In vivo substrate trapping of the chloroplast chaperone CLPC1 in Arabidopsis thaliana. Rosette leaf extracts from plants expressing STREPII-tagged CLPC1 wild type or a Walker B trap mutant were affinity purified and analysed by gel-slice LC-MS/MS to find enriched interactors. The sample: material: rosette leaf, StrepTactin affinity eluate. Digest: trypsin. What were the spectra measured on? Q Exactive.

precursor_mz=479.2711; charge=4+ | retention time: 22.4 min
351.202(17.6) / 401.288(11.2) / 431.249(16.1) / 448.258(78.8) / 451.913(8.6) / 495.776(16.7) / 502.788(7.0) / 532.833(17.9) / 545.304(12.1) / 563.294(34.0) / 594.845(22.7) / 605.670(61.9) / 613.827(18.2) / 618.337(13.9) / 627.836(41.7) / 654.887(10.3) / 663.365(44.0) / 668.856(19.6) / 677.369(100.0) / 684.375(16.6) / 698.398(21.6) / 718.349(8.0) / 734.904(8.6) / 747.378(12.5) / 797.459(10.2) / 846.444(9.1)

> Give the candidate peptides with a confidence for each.
VEFRADKTGIVHIPFGK, probability 99%

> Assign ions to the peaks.
y3 351.20; y4 448.26; b12+++ 451.91; y16+++ 605.67; b12-NH3++ 668.86; b12++ 677.37; y6 698.40; b6 718.35; y7 797.46; b7 846.44

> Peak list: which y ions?
y3, y4, y6, y7 and y16.